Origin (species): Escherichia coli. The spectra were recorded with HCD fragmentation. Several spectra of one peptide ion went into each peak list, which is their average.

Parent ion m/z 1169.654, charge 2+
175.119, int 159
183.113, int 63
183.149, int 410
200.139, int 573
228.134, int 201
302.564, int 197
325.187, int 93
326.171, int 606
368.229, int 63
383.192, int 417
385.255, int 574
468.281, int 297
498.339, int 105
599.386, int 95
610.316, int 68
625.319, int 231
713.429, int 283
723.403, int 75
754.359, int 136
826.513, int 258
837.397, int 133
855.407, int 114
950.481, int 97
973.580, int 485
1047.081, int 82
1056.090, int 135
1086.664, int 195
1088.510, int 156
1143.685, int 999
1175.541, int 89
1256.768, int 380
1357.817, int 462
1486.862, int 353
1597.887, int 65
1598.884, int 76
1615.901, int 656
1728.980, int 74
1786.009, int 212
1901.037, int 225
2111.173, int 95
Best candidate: NIPIDGIEETLGLFINTLPLR (very high, 99%)
Mods: none
Elemental formula: C107H176N26O32
Monoisotopic mass: 2337.2944 Da
Intensity explained: 83%
Bond coverage: 18 of 20
Order not fixed by the main ion series: N1-I2, P19-L20
Fragment ions: y1 (175.119), a2 (200.139), b2 (228.134), b3 (325.187), PID internal (326.171), y3-NH3 (368.229), PIDG internal (383.192), y3 (385.255), y4 (498.339), y5 (599.386), b6 (610.316), PIDGIE internal (625.319), y6 (713.429), b7 (723.403), y7 (826.513), y8 (973.580), y19-H2O(2+) (1047.081), y19(2+) (1056.090), y9 (1086.664), y10 (1143.685), y11 (1256.768), y12 (1357.817), y13 (1486.862), y14-H2O (1597.887), y14-NH3 (1598.884), y14 (1615.901), y15 (1728.980), y16 (1786.009), y17 (1901.037), y19 (2111.173)